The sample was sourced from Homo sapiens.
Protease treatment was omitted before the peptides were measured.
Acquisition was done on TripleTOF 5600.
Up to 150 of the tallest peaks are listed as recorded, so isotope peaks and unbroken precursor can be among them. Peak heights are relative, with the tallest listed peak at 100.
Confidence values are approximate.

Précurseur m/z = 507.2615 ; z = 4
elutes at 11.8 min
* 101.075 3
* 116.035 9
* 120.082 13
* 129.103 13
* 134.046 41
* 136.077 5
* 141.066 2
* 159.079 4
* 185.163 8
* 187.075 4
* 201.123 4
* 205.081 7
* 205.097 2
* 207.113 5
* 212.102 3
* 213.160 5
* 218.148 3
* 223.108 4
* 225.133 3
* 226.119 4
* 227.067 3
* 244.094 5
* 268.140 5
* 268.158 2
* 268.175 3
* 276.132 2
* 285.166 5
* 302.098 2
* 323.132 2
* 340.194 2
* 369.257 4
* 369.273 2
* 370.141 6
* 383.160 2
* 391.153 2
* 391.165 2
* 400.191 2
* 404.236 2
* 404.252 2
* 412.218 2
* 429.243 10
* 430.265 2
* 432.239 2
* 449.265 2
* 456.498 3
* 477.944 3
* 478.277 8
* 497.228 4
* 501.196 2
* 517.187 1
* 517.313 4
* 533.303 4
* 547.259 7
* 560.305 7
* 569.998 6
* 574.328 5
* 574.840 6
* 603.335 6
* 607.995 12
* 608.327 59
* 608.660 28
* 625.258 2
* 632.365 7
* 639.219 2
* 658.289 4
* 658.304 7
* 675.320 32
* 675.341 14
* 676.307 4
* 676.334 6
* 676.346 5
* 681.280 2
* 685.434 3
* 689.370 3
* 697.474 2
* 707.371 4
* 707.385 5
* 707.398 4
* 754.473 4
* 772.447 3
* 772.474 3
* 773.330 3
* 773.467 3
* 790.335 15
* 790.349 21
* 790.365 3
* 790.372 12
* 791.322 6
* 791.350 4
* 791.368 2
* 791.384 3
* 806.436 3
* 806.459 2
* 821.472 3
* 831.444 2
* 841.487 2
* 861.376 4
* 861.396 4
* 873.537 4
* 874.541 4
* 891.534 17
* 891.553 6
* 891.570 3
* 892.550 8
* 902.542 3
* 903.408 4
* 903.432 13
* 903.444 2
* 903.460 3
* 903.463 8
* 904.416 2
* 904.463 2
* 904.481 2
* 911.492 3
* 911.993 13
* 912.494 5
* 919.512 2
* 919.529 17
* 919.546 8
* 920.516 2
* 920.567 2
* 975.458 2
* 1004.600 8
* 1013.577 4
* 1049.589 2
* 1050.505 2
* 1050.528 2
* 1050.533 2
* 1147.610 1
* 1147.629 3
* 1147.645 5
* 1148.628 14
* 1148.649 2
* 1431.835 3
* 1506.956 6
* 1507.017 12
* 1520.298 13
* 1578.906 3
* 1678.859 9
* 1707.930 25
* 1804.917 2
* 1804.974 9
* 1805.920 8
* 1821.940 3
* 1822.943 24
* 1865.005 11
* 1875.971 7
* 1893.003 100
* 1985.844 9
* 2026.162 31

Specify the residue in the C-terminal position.
That is aspartate (D).

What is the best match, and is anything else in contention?
LVRKTSSFLDQRFQDAD (prob. 0.99)

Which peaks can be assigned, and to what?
{"134.046": "y(1)", "205.081": "y(2)", "213.160": "b(2)", "369.257": "b(3)", "685.434": "b(6)", "772.474": "b(7)", "919.529": "b(8)", "1147.645": "b(10)", "574.328": "b(10)²⁺", "1431.835": "b(12)", "477.944": "b(12)³⁺", "1578.906": "b(13)", "1821.940": "b(15)", "911.492": "b(15)²⁺", "607.995": "b(15)³⁺", "1893.003": "b(16)", "116.035": "y(1)-H2O", "187.075": "y(2)-H2O", "302.098": "y(3)-H2O", "861.376": "y(7)-H2O", "754.473": "b(7)-H2O", "707.398": "b(12)-H2O²⁺", "1804.917": "b(15)-NH3", "1875.971": "b(16)-NH3", "185.163": "a(2)", "1865.005": "a(16)", "391.165": "internal FQD", "432.239": "internal QRF", "120.082": "F immonium", "1148.649": "b(10) 13C"}

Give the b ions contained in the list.
b2, b3, b6, b7, b8, b10, b12, b13, b15 and b16.